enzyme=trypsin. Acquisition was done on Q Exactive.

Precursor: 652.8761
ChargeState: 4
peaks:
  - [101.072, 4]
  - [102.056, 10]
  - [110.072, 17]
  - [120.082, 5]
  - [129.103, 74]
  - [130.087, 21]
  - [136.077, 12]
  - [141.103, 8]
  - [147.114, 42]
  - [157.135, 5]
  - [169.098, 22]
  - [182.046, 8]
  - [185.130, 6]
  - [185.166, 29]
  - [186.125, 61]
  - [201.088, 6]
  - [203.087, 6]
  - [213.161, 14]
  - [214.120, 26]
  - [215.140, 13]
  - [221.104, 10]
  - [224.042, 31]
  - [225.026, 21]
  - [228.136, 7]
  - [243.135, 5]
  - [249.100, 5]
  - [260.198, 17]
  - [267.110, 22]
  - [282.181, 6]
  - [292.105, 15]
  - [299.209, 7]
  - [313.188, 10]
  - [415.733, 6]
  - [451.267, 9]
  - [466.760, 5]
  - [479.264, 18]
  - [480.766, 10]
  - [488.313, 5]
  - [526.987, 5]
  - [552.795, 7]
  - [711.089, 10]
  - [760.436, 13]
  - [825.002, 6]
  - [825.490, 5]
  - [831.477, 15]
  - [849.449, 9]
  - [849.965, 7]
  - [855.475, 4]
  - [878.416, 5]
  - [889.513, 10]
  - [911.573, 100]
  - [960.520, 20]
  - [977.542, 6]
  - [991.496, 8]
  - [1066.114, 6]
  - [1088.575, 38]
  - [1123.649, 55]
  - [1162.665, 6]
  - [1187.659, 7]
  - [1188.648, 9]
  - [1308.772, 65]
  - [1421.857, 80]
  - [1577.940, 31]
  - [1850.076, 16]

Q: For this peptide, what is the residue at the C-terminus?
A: K = lysine.

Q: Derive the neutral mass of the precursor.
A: 2607.475 Da; that is (m/z − 1.00728) times 4.

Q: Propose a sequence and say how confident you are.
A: LVEHPAIAEAGVIGKPDPVRGEIIK (near certain)

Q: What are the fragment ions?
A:
147.114	y1+
260.198	y2+
911.573	y8+
1123.649	y10+
1308.772	y12+
1421.857	y13+
1577.940	y15+
825.002	y16++
889.513	y17++
213.161	b2+
479.264	b4+
760.436	b7+
831.477	b8+
960.520	b9+
480.766	b9++
1088.575	b11+
1187.659	b12+
129.103	y1-H2O+
130.087	y1-NH3+
185.166	a2+
451.267	a4+
141.103	internal-PA-CO
157.135	internal-AI-CO
169.098	internal-PA
185.130	internal-AI
186.125	internal-GK
201.088	internal-AE
215.140	internal-EI-CO
228.136	internal-AGV
243.135	internal-EI
249.100	internal-EH-H2O
267.110	internal-EH
282.181	internal-PAI
299.209	internal-IGK
102.056	Imm-E
110.072	Imm-H

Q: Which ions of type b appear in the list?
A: b2, b4, b7, b8, b9, b11 and b12.